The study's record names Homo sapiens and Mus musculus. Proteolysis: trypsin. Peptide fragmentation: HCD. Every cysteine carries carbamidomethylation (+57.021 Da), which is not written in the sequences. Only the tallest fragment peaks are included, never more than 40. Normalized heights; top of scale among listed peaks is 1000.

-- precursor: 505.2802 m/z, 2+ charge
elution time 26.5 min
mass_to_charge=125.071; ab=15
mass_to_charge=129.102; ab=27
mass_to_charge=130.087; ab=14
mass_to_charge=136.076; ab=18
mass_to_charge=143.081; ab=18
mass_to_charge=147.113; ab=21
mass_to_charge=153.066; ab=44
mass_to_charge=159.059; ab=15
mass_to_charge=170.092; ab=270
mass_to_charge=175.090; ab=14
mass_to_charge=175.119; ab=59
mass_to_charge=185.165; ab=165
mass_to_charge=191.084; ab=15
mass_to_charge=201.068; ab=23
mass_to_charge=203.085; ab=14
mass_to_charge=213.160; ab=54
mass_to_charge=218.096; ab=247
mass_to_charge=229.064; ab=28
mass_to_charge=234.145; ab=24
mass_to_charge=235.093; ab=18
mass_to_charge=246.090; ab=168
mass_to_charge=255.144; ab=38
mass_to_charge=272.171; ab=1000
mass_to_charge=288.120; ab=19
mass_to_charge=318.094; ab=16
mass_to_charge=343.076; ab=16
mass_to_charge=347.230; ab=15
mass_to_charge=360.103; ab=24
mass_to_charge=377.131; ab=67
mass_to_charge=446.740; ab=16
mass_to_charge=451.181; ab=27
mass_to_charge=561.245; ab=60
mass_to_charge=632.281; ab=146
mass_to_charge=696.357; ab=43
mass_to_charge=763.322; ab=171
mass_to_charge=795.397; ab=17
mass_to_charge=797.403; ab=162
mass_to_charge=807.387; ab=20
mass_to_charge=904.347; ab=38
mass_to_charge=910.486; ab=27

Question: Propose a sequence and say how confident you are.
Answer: VLTGEYISK (almost certain, 99%)

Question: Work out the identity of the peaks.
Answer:
* 129.102 = y1-H2O
* 130.087 = y1-NH3
* 136.076 = imm(Y)
* 147.113 = y1
* 185.165 = a2
* 213.160 = b2
* 234.145 = y2
* 347.230 = y3
* 446.740 = y8-H2O(2+)
* 696.357 = y6
* 797.403 = y7
* 910.486 = y8